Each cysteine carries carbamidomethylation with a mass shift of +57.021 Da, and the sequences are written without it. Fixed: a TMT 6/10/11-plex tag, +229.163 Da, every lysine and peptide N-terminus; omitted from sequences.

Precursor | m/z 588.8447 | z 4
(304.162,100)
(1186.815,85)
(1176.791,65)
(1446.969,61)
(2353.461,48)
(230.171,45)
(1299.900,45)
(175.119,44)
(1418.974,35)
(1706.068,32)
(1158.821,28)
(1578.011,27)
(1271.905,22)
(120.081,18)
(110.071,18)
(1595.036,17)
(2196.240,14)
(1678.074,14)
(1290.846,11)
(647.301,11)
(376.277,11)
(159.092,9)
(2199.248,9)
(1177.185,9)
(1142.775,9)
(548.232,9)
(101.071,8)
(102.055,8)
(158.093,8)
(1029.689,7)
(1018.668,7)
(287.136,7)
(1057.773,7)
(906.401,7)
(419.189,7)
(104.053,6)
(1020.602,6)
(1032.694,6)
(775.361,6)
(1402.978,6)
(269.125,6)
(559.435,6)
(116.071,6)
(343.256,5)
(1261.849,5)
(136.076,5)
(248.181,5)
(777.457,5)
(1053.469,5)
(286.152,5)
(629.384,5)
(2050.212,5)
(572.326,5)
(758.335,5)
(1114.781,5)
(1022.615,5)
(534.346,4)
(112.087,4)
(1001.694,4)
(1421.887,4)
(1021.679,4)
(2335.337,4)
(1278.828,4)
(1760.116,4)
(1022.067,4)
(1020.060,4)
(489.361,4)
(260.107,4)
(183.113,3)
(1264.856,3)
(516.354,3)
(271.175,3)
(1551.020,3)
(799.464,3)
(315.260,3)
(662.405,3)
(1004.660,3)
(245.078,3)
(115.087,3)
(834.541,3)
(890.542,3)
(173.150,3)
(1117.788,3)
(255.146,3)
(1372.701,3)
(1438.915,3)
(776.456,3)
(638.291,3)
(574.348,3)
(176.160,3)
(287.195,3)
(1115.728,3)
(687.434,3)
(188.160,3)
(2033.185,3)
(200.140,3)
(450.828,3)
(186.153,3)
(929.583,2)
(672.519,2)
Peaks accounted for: 175.119 is y1; 304.162 is y2; 419.189 is y3; 548.232 is y4; 647.301 is y5; 775.361 is y6; 906.401 is y7; 1053.469 is y8; 1057.773 is b3; 1186.815 is b4; 1299.900 is b5; 1446.969 is b6; 1578.011 is b7; 1706.068 is b8; 158.093 is y1-NH3; 286.152 is y2-H2O; 287.136 is y2-NH3; 758.335 is y6-NH3; 559.435 is a1; 672.519 is a2; 1158.821 is a4; 1271.905 is a5; 1418.974 is a6; 1678.074 is a8; 245.078 is internal-ED; 260.107 is internal-MQ; 101.071 is Imm-Q; 102.055 is Imm-E; 104.053 is Imm-M; 112.087 is Imm-R-NH3; 120.081 is Imm-F; 230.171 is tag ion
Peptide call: KLKEIFMQVEDER
Match confidence: secure
Other possibilities: none
Elemental formula: C97[13C]12H181N22[15N]3O29S
Explained intensity: 60%
Bond coverage: 10 of 12
Protein: Myosin-10 (MYH10, P35580)
Location: 1850-1862
Taxon: Homo sapiens
Precursor neutral mass: 2351.350 Da
Residues whose order the peaks leave open: K1-K3

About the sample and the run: organism=Homo sapiens. Conditions of this sample: strain: iPSC line with NKX2-1 GFP and SFTPC tdTomato reporters; material: iPSC-derived alveolar epithelial type 2 cells; genotype: doxycycline-inducible KRAS G12D in AAVS1; extract: whole proteome; tmt mix: doxycycline vs vehicle. Proteins were digested with trypsin. Acquisition was done on Q Exactive HF-X. The peak lists were processed by MaxQuant, which moves fragments of known charge to their 1+ m/z.